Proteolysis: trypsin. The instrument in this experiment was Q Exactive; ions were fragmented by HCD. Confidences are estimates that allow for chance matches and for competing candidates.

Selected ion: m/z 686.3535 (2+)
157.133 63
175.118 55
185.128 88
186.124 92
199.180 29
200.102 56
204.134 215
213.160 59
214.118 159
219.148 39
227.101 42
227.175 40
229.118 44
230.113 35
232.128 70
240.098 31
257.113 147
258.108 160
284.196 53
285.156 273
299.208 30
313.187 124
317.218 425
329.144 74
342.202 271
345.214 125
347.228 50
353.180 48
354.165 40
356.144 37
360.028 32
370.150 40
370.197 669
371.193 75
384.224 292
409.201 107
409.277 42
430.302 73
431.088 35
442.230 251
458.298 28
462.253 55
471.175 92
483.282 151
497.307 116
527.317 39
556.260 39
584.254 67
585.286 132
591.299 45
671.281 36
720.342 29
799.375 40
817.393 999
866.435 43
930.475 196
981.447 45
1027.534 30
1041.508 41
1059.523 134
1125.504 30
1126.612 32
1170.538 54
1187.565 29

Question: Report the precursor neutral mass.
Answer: Take the m/z, subtract 1.00728, multiply what remains by 2, and you get 1370.692 Da.

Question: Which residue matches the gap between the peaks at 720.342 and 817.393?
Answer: The peaks are 97.051 apart, matching proline (P) with residue mass 97.053.

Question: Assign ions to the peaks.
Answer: 347.23 y3; 462.25 y4; 591.30 y5; 720.34 y6; 817.39 y7; 409.20 y7^2; 930.48 y8; 1059.52 y9; 1187.57 y10; 185.13 b2; 313.19 b3; 442.23 b4; 799.38 y7-18; 1041.51 y9-18; 1170.54 y10-17; 585.29 y10-18^2; 157.13 a2; 329.14 int. AQE; 353.18 int. QEI-18; 356.14 int. PEE; 371.19 int. QEI; 471.18 int. PEED; 584.25 int. PEEDL

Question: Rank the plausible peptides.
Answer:
#1 LAQEIPEEDLSK: 99%

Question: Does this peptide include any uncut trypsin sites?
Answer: No missed sites.

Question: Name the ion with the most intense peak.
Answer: Ion y7 is the peak at m/z 817.393: the last 7 residues (PEEDLSK), charge 1+.